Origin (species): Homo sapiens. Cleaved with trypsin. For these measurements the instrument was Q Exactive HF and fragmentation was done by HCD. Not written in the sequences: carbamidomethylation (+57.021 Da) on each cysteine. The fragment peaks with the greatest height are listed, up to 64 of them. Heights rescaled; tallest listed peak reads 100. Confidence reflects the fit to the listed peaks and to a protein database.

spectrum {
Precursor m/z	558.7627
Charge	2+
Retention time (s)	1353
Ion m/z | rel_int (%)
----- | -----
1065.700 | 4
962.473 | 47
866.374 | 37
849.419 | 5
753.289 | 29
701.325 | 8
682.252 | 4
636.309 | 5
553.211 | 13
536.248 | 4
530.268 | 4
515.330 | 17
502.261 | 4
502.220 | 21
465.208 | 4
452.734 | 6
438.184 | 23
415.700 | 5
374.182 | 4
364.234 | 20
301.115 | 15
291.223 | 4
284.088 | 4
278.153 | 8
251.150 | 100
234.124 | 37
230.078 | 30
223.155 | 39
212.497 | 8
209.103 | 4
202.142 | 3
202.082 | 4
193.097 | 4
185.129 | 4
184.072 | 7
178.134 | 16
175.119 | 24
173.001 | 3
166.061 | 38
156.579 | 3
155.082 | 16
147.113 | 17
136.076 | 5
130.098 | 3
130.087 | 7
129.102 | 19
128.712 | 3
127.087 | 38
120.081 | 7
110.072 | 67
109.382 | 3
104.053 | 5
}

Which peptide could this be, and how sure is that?
LHLAEDCMK [0.99]

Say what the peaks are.
147.113 → y1
278.153 → y2
438.184 → y3
553.211 → y4
682.252 → y5
753.289 → y6
866.374 → y7
502.220 → y8(2+)
251.150 → b2
364.234 → b3
129.102 → y1-H2O
130.087 → y1-NH3
223.155 → a2
185.129 → internal LA
104.053 → immonium M
110.072 → immonium H

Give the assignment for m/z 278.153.
The signal at m/z 278.153 corresponds to y2, namely the last 2 residues (MK), charge 1+.

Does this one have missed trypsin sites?
It has none.

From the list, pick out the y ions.
y1, y2, y3, y4, y5, y6, y7 and y8.